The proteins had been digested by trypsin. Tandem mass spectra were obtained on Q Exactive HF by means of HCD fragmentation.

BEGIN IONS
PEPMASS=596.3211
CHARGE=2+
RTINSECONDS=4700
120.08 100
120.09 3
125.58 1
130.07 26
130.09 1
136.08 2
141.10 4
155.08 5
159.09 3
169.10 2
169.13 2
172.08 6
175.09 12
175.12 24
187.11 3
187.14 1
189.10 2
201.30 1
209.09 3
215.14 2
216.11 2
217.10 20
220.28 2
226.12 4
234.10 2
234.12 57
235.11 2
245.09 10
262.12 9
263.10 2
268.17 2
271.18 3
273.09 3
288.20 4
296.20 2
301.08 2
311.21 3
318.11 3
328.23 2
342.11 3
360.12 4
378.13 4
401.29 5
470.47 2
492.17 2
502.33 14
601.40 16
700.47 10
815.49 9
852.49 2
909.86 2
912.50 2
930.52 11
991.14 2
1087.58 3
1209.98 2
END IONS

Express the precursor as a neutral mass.
1190.628 Da. Working: subtract the proton mass 1.00728 from the m/z, then multiply by 2.

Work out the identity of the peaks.
y1 +R 175.12
y2 +L 288.20
y3 +L 401.29
y4 +T 502.33
y5 +V 601.40
y6 +V 700.47
y7 +D 815.49
y8 +D 930.52
b2 +NF 262.12
b4 +DD 492.17
y2-NH3 271.18
b2-NH3 245.09
b3-NH3 360.12
a2 234.12
TL-CO internal 187.14
TL internal 215.14
FD-CO internal 235.11
FD internal 263.10
TLL internal 328.23
imm F 120.08

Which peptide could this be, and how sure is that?
* NFDDVVTLLR (prob. 99%)

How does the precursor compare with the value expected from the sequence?
Referenced to the computed m/z of 596.3220, the error is -1.6 ppm.

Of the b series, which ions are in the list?
b2 and b4.

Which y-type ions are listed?
y1, y2, y3, y4, y5, y6, y7 and y8.